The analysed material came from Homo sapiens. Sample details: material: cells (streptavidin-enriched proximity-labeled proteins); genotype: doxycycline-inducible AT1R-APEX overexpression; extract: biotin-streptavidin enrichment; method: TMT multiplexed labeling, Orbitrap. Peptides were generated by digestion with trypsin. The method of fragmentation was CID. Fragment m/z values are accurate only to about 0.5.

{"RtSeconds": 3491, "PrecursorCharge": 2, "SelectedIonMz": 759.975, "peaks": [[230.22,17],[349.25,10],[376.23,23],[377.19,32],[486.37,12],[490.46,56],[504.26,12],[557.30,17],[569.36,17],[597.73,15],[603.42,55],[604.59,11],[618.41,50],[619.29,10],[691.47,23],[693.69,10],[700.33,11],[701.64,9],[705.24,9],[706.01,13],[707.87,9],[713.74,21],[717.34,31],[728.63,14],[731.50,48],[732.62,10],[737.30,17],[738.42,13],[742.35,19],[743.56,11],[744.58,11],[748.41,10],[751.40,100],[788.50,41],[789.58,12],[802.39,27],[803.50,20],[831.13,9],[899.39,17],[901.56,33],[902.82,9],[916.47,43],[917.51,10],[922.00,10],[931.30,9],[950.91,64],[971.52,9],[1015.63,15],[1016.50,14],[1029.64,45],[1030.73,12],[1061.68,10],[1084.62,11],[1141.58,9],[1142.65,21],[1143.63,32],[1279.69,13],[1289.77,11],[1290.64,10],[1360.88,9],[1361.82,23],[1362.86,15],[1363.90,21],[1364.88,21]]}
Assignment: (+229.16)-FLLQAVNQK(+229.16)
Match confidence: almost certain, 99%
Chemical formula: C65[13C]8H121N15[15N]2O17 | Calculated monoisotopic mass: 1517.9335 Da | Matched intensity: 57% | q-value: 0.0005 | Protein: Regulator of nonsense transcripts 3B (UPF3B, Q9BZI7) | Protein positions: 273-281 | Order taken from the database: none
Peaks accounted for:
- y1, 376.23
- y2, 504.26
- y3, 618.41
- y4, 717.34
- y5, 788.50
- y6, 916.47
- y7, 1029.64
- y8, 1142.65
- b1, 377.19
- b2, 490.46
- b3, 603.42
- b4, 731.50
- b5, 802.39
- b6, 901.56
- b7, 1015.63
- b8, 1143.63
- y2-H2O, 486.37
- a1, 349.25
- parent-H2O^2+, 751.40
- b3 13C, 604.59
- y3 13C, 619.29
- b4 13C, 732.62
- y5 13C, 789.58
- y6 13C, 917.51
- y7 13C, 1030.73